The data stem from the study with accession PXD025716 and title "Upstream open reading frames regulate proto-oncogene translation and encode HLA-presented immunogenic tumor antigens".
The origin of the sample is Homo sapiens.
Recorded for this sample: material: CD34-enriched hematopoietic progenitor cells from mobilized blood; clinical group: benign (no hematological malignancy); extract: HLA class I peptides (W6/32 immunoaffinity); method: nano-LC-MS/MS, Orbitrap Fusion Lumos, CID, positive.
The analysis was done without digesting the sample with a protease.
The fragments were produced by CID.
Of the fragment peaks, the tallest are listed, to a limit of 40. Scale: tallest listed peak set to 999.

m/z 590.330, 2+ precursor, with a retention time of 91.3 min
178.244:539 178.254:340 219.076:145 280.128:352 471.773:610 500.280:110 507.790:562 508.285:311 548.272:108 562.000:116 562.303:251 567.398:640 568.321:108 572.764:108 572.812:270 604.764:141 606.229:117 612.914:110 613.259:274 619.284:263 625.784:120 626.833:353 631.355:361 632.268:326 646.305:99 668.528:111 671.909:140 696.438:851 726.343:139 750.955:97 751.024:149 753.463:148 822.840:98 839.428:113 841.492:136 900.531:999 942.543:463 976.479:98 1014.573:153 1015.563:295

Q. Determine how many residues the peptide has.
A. Number of residues: 10.

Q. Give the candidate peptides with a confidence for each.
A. RIALLEGFNF, probability 99%

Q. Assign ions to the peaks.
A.
| m/z | ion |
|---|---|
| 280.128 | y2 +NF |
| 613.259 | y5 +EGF |
| 726.343 | y6 +L |
| 839.428 | y7 +L |
| 567.398 | b5 |
| 696.438 | b6 +E |
| 753.463 | b7 +G |
| 900.531 | b8 +F |
| 1014.573 | b9 +N |
| 507.790 | b9++ |

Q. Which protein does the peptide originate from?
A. Cyanocobalamin reductase / alkylcobalamin dealkylase (MMACHC, Q9Y4U1), residues 189 to 198.

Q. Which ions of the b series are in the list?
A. b5, b6, b7, b8 and b9.